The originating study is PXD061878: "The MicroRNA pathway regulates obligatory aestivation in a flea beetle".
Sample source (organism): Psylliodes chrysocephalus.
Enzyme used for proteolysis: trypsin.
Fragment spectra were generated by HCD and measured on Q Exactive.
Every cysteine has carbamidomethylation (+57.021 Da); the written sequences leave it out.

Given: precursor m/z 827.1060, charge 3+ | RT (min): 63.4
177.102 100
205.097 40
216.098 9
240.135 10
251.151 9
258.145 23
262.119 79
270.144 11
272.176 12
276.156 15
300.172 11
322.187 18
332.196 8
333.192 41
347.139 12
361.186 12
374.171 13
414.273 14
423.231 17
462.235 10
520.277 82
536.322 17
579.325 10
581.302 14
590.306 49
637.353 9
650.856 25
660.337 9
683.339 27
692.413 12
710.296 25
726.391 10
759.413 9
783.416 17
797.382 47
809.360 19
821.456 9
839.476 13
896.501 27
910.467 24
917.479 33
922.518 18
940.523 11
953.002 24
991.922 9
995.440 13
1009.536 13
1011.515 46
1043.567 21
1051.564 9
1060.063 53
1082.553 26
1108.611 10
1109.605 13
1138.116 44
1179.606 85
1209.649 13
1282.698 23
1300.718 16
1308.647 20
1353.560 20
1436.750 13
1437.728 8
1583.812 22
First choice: GFGVTLAHIFKEPATINYPFEK
ID confidence: confident
Modifications: none | Elemental formula: C119H175N27O31 | Calculated mass: 2478.2947 Da | Precursor error: +0.6 ppm | Explained intensity: 77% | Bond coverage: 18 of 21 | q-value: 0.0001 | Source protein: 4Fe-4S ferredoxin-type domain-containing protein (PSYICH_LOCUS15311, A0A9P0DAB7) | Protein positions: 70-91 | Species: Psylliodes chrysocephalus | Order not shown by the fragments: G1-F2, P19-F20, E21-K22
Peak identities: a2+ (177.102); b2+ (205.097); int. HI (251.151); y2-H2O+ (258.145); b3+ (262.119); int. PAT (270.144); y2+ (276.156); int. LAH (322.187); a4+ (333.192); b4+ (361.186); int. PFE (374.171); b5+ (462.235); y4+ (520.277); y10-H2O++ (581.302); y10++ (590.306); b12++ (650.856); int. PATINY (660.337); y5+ (683.339); b14-NH3++ (726.391); b8+ (783.416); y6+ (797.382); b9+ (896.501); y7+ (910.467); y15++ (917.479); y16++ (953.002); y17++ (1009.536); y8+ (1011.515); b10+ (1043.567); y18++ (1060.063); y9+ (1082.553); y19++ (1109.605); y20++ (1138.116); y10+ (1179.606); b12-H2O+ (1282.698); y11+ (1308.647); y12+ (1436.750); y13+ (1583.812)